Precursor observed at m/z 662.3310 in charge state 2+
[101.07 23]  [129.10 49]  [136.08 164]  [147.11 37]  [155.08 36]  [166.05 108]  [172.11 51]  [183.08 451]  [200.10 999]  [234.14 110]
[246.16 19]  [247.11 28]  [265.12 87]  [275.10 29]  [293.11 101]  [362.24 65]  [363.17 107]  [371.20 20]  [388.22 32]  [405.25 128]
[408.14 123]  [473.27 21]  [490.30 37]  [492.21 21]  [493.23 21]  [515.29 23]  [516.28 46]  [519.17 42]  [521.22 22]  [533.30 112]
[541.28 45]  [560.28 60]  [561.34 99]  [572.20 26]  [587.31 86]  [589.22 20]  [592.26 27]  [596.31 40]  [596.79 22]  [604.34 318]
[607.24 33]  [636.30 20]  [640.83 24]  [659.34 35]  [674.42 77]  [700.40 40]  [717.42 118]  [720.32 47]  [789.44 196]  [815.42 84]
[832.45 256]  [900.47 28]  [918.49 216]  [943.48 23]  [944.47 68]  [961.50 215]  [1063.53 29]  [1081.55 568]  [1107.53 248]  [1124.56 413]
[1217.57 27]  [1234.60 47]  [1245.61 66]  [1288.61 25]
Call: AQYEDIAQK[Carbamyl]SK 90%
Formula: C56H90N16O21
Theoretical neutral mass: 1322.6466 Da
Explained intensity: 70%
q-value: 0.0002
Taxon: Homo sapiens
Precursor neutral mass: 1322.647 Da
Residues the ladder does not order: A1-Q2
Identified fragments:
ion	m/z
imm Q	101.07
y1-H2O	129.10
imm Y	136.08
y1	147.11
a2	172.11
b2-NH3	183.08
b2	200.10
y2	234.14
internal-YE-CO	265.12
internal-YE-H2O	275.10
internal-YE	293.11
b3	363.17
internal-AQK[Carbamyl]	371.20
y3-NH3	388.22
y3	405.25
internal-YED	408.14
b4	492.21
y4-H2O	515.29
y4-NH3	516.28
internal-YEDI	521.22
y4	533.30
y5-NH3	587.31
b5-H2O	589.22
y5	604.34
b5	607.24
y6-NH3	700.40
y6	717.42
b6	720.32
y7-NH3	815.42
y7	832.45
y8-H2O	943.48
y8-NH3	944.47
y8	961.50
y9-NH3	1107.53
y9	1124.56
y10-H2O	1234.60

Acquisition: Sample origin: Pseudomonas aeruginosa BWHPSA046. Experimental condition: strain: PAO1; material: total cell lysate; extract: streptavidin enrichment of desthiobiotin-clicked proteins. enzyme=trypsin. Run on Q Exactive Plus. These are deconvoluted peaks, so an ion of higher charge, the precursor included, can appear at its 1+ m/z.